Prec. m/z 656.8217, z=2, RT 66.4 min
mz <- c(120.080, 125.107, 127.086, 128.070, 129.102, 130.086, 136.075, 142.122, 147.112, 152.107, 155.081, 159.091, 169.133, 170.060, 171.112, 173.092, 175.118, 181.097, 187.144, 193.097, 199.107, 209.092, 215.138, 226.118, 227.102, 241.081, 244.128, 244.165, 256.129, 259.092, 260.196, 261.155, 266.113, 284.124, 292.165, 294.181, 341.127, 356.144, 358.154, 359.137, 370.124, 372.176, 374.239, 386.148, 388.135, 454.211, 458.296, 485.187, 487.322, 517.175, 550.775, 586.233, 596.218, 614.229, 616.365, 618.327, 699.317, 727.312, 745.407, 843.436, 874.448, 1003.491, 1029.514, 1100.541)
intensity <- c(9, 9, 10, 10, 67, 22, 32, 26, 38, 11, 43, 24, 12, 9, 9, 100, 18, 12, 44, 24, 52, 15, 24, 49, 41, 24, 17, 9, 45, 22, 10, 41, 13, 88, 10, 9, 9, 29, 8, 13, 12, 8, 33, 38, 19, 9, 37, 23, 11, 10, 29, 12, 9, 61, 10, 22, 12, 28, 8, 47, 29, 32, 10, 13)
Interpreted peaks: y1 +K 147.112, y2 +I 260.196, y4 +PT 458.296, y5 +C(cam) 618.327, y7 +PQ 843.436, y8 +W 1029.514, b2 +(+26)-EQ 284.124, y1-H2O 129.102, y1-NH3 130.086, b2-H2O 266.113, a1 128.070, a2 256.129, int C(cam)PT-H2O 341.127, int C(cam)PT 359.137, int PQC(cam) 386.148, immonium W 159.091
Rank 1: (+26)-EQWPQC(cam)PTIK
Estimated confidence: 85%
Calculated mass: 1311.6282 Da; Precursor mass error: +0.5 ppm; Bond coverage: 6 of 9; Protein: Cathepsin B (CTSB, P07858); Position in protein: 88-97

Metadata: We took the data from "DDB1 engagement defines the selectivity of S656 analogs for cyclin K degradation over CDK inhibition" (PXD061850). The sample was sourced from Homo sapiens. Experimental condition: strain: OCI-AML5; material: cells. Protease: trypsin. MS2 spectra: HCD, acquired on Q Exactive HF.